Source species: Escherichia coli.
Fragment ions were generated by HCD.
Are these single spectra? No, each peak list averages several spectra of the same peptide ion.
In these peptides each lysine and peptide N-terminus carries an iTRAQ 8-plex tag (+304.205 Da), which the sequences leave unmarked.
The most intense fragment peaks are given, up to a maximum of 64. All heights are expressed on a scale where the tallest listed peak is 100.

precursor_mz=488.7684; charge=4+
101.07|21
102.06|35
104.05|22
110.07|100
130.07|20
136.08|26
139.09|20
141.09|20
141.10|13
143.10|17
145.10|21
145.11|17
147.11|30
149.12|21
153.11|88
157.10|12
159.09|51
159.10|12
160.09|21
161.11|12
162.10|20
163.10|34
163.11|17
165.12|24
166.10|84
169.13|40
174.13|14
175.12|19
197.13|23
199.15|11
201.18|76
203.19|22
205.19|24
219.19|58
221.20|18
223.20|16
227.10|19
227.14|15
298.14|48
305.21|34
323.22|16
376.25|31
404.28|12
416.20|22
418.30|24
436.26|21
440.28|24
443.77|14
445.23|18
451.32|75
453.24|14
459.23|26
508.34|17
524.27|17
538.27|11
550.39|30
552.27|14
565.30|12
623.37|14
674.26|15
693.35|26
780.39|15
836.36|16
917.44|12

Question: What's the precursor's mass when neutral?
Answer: 1951.044 Da, calculated as (m/z − 1.00728) × 4.

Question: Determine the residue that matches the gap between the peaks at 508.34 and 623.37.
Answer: That is a gap of 115.03, so it matches aspartate (D) (residue mass 115.03).

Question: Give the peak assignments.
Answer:
ion	m/z
imm(Q)	101.07
imm(E)	102.06
imm(M)	104.05
imm(H)	110.07
imm(W)	159.09
whole tag	305.21
b1	436.26
y1	451.32
b5²⁺	459.23
y2	508.34
b6²⁺	552.27
b2	565.30
y3	623.37
b3	693.35
b4	780.39
b5	917.44

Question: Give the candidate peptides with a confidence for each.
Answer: MEQSHWLLDGK (prob. 0.99)

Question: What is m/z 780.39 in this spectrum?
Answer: The peak at m/z 780.39 is the ion b4, which here means the first 4 residues (MEQS), charge 1+.